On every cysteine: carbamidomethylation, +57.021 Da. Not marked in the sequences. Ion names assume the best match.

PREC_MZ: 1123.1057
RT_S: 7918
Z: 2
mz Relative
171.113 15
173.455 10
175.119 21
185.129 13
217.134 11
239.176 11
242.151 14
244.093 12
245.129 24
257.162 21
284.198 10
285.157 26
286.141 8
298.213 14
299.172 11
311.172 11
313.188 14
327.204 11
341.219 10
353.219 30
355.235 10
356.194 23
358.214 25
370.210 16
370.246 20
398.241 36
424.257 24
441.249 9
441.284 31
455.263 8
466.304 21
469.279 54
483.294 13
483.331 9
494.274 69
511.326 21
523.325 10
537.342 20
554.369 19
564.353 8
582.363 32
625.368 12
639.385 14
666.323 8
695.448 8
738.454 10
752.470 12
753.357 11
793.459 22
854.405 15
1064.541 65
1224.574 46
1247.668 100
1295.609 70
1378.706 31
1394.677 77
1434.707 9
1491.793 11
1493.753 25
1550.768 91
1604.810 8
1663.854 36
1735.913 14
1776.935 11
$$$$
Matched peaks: 171.113 int(LG) | 175.119 y1 | 185.129 int(AL) | 242.151 int(GAL) | 257.162 a4 | 284.198 int(LLG) | 285.157 b4 | 298.213 int(LAL) | 299.172 int(GGAL) | 313.188 int(GALA) | 327.204 int(GVVA) | 355.235 int(ALLG) | 370.246 a5 | 398.241 b5 | 441.284 a6 | 469.279 b6 | 494.274 y4 | 554.369 a7 | 564.353 b7-H2O | 582.363 b7 | 666.323 y6 | 695.448 b8 | 752.470 b9 | 753.357 y7 | 854.405 y8 | 1064.541 y10 | 1224.574 y11 | 1295.609 y12 | 1394.677 y13 | 1493.753 y14 | 1550.768 y15 | 1663.854 y16 | 1776.935 y17
ID: VGGALALLGVVACPITSGDTAFR, 0.90
Modified residues: only the fixed ones
Elemental formula: C99H165N27O30S
Precursor error: +1.4 ppm
Intensity explained: 62%
Bonds covered: 15 of 22

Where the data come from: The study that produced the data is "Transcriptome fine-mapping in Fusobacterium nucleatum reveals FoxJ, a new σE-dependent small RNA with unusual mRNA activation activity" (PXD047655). The analysed material came from Fusobacterium nucleatum subsp. nucleatum ATCC 23726. Recorded for this sample: strain: ATCC 23726; material: cells; genome: NZ_CP028109.1. The proteins underwent trypsin digestion. Fragment spectra were generated by HCD and measured on Orbitrap Fusion.